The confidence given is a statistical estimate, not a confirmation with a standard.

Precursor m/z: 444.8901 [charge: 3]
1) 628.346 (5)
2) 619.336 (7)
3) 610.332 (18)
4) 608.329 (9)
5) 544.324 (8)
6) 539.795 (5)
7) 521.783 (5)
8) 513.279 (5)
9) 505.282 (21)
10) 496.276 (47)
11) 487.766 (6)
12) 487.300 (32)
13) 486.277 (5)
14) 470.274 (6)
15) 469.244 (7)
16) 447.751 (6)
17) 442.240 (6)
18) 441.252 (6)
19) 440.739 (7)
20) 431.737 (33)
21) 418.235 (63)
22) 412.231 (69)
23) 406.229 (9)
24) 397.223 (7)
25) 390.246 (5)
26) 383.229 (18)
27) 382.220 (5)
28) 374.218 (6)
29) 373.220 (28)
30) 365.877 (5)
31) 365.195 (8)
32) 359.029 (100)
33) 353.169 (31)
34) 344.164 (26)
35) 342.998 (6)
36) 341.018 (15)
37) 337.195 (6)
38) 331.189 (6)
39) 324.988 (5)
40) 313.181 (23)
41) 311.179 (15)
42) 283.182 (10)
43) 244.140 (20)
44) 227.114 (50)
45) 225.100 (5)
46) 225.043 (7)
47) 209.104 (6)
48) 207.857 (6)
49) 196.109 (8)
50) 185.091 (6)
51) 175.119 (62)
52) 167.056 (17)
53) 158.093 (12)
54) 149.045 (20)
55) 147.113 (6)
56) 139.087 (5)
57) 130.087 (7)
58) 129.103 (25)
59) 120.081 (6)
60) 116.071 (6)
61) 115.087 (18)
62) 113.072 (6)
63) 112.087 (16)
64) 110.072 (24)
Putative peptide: SRPGARPAS[Phospho]PTR - 0.98
Modifications: phosphorylation on S9 | Theoretical neutral mass: 1331.6459 Da | Error: +1.9 ppm | Share of listed intensity explained: 40% | Protein: HCP-like protein (NCU03054, Q7SCK7) | Position in protein: 322-333 | Neutral mass: 1331.648 Da | Order taken from the database: S1-R2, P3-A5, P7-A8, P10-T11
Marked peaks:
112.087,Imm-R-17
158.093,y1-17
175.119,y1
227.114,b2-17
244.140,b2
313.181,b6(2+)
373.220,y3
382.220,int RPGA
397.223,b8(2+)
412.231,precursor-98(3+)
431.737,b9-98(2+)
442.240,y4-98
447.751,y9-98(2+)
469.244,b5
496.276,y10-98(2+)
513.279,y5-98
608.329,b6-17
610.332,y6-98

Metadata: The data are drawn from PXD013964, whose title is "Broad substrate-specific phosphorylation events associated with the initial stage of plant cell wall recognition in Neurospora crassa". Taxonomy: Neurospora crassa. Conditions of this sample: strain: FGSC 2489; genotype: wild type; medium: Vogel's salts, pre-grown on 2% sucrose; treatment: D-galacturonic acid + L-rhamnose; dose: 1 mM each; time: 2 minute; extract: IMAC phosphopeptide enrichment. Digestion of the proteins employed trypsin. Mass spectrometer: Q Exactive.